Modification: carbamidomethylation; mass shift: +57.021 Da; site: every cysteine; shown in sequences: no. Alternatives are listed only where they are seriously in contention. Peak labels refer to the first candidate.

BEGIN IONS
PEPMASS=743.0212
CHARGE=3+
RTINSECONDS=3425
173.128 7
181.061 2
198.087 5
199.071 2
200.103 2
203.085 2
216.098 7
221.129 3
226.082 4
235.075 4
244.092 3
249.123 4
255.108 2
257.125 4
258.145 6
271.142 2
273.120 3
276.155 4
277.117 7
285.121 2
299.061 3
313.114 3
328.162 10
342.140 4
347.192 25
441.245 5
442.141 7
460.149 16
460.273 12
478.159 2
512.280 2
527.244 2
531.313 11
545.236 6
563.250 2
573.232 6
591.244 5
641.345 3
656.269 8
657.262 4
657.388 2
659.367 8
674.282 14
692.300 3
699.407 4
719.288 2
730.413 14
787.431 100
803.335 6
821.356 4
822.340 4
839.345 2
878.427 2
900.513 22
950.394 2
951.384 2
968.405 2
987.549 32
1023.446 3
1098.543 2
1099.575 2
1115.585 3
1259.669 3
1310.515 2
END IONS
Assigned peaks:
- int(AQ), 200.10
- a2, 216.10
- int(TF-CO), 221.13
- b2-H2O, 226.08
- int(SM(ox)), 235.08
- b2, 244.09
- int(TF), 249.12
- int(GSQ-H2O), 255.11
- int(GAQ), 257.13
- y2-H2O, 258.15
- int(AQA), 271.14
- int(GSQ), 273.12
- y2, 276.16
- int(FE), 277.12
- b3-H2O, 313.11
- int(GAQA), 328.16
- y3, 347.19
- b4-H2O, 460.15
- y4, 460.27
- b4, 478.16
- b5-CH4SO, 527.24
- y5, 531.31
- a5, 563.25
- b5-H2O, 573.23
- b5, 591.24
- y6, 659.37
- b6-H2O, 674.28
- b6, 692.30
- y7, 730.41
- y8, 787.43
- b7-H2O, 821.36
- b7-NH3, 822.34
- b7, 839.35
- y9, 900.51
- b8-H2O, 950.39
- b8-NH3, 951.38
- b8, 968.41
- y10, 987.55
- y11, 1115.59
- y13, 1259.67
- b12-NH3, 1310.52
Putative peptide: ENSM(ox)LTFEGSQSLGAQAIAEK (prob. 0.99)
Molecular formula: C93H151N25O36S
Calculated monoisotopic mass: 2226.0474 Da
Bond coverage: 16 of 20
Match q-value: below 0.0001
Protein: Nuclear transport factor 2 (SMACR_03394, A0A8S8ZU32)

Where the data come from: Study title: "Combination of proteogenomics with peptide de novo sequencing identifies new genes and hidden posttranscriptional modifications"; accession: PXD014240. Sample: Sordaria macrospora. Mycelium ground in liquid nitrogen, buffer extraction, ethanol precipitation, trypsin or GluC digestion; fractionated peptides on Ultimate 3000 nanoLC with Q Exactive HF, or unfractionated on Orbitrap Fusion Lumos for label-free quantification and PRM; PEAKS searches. Sample details: strain: R19027 (wild type); genotype: wild type; genome: PRJNA391581; material: mycelium; time: 7 days; medium: BMM liquid medium; method: trypsin digestion, pH 8. Digestion was done with trypsin.